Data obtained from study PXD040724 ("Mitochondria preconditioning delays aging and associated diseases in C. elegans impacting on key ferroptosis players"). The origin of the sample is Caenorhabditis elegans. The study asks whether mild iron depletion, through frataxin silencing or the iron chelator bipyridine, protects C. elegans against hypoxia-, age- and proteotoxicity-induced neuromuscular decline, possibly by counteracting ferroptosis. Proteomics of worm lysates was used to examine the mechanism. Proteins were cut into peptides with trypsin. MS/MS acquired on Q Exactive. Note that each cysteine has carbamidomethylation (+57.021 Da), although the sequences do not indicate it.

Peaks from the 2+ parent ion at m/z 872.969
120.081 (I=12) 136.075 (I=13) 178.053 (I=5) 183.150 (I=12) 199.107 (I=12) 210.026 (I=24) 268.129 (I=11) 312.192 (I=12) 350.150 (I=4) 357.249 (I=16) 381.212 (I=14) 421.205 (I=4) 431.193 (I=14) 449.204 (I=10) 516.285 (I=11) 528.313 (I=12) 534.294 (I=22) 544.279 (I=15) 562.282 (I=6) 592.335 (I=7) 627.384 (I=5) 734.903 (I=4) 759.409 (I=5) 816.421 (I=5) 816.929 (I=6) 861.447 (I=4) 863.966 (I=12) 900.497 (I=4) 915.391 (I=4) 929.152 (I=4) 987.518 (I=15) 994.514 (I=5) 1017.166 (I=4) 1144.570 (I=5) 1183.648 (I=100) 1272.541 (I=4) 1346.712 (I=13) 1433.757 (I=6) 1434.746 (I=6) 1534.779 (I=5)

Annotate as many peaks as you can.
[(357.249, "y3"), (528.313, "y5"), (627.384, "y6"), (900.497, "y8"), (987.518, "y9"), (1183.648, "y11"), (592.335, "y11^2"), (1346.712, "y12"), (1433.757, "y13"), (1534.779, "y14"), (816.421, "y15^2"), (312.192, "b3"), (562.282, "b5"), (381.212, "b4-18"), (544.279, "b5-18"), (183.150, "a2"), (534.294, "a5"), (863.966, "precursor-18^2"), (199.107, "internal PT"), (449.204, "internal PTSY"), (136.075, "Imm-Y"), (816.929, "y15^2+i")]

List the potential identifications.
LPTSYPVSSWVGNPLK (confidence 0.99)

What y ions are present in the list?
y3, y5, y6, y8, y9, y11, y12, y13, y14 and y15.